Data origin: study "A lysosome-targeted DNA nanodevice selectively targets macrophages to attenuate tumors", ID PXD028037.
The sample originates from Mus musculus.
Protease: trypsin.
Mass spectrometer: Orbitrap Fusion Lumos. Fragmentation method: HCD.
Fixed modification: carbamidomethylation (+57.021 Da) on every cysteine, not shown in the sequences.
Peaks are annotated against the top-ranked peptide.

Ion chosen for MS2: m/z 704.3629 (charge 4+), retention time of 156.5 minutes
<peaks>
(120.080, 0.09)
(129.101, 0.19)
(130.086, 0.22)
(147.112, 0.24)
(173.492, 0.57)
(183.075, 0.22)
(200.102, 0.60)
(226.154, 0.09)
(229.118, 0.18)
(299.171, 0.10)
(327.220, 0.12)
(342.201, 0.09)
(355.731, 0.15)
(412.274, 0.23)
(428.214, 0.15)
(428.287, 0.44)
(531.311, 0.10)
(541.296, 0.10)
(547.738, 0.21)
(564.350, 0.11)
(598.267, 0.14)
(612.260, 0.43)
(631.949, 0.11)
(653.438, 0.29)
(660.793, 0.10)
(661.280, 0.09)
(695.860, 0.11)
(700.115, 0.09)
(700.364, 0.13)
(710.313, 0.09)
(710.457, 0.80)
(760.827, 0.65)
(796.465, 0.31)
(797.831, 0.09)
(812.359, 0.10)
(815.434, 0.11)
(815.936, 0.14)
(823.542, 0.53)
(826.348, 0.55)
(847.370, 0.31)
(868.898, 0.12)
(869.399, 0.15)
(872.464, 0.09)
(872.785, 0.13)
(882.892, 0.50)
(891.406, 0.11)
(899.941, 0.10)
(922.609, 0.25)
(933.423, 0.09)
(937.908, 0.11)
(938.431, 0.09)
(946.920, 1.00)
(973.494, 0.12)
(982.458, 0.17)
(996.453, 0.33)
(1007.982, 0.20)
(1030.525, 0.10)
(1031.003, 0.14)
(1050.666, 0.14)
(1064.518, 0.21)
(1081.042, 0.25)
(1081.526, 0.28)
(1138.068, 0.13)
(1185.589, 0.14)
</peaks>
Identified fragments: 147.11 (y1 +K); 428.29 (y4 +PAL); 653.44 (y6 +PK); 327.22 (y6²⁺); 710.46 (y7 +G); 355.73 (y7²⁺); 823.54 (y8 +L); 412.27 (y8²⁺); 922.61 (y9 +V); 1050.67 (y10 +Q); 796.47 (y15²⁺); 531.31 (y15³⁺); 1081.04 (y20²⁺); 200.10 (b2 +AQ); 299.17 (b3 +V); 428.21 (b4 +E); 541.30 (b5 +I); 129.10 (y1-H2O); 130.09 (y1-NH3); 1185.59 (y22-NH3²⁺); 183.08 (b2-NH3); 700.12 (precursor-NH3⁴⁺); 342.20 (int VEI); 700.36 (precursor-NH3⁴⁺ isotope)
Interpretation: AQVEIITDGEEPAEMIQVLGPKPALK + a calcium ion in place of two protons (+37.947 Da) (site open) (probable)
Protein's organism: Mus musculus